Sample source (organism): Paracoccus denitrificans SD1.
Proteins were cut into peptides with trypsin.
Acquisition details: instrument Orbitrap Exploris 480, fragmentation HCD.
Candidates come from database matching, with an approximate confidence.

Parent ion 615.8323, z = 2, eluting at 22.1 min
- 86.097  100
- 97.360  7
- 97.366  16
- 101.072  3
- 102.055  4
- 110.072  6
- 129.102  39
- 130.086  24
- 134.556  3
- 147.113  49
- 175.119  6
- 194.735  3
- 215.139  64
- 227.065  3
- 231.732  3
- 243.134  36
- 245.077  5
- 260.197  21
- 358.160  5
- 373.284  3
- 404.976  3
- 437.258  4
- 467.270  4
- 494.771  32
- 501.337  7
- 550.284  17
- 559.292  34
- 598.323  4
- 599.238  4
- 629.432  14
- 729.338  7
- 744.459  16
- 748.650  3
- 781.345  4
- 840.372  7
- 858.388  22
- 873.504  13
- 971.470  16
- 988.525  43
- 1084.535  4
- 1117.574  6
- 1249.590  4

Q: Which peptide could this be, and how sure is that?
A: LEDEDKQILK
P(correct): 99%
Alternative assignments: none in contention

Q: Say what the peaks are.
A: immonium L/I 86.097, immonium Q 101.072, immonium E 102.055, y1-H2O 129.102, y1-NH3 130.086, y1 147.113, a2 215.139, internal ED-H2O 227.065, b2 243.134, internal ED 245.077, y2 260.197, b3 358.160, y3 373.284, y7^2 437.258, y8^2 494.771, y4 501.337, y9-H2O^2 550.284, y9^2 559.292, y5 629.432, y6 744.459, b7-H2O 840.372, b7 858.388, y7 873.504, b8 971.470, y8 988.525, b9 1084.535, y9 1117.574

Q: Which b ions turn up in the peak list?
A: b2, b3, b7, b8 and b9.

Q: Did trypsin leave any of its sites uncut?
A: 1 in total, after K6.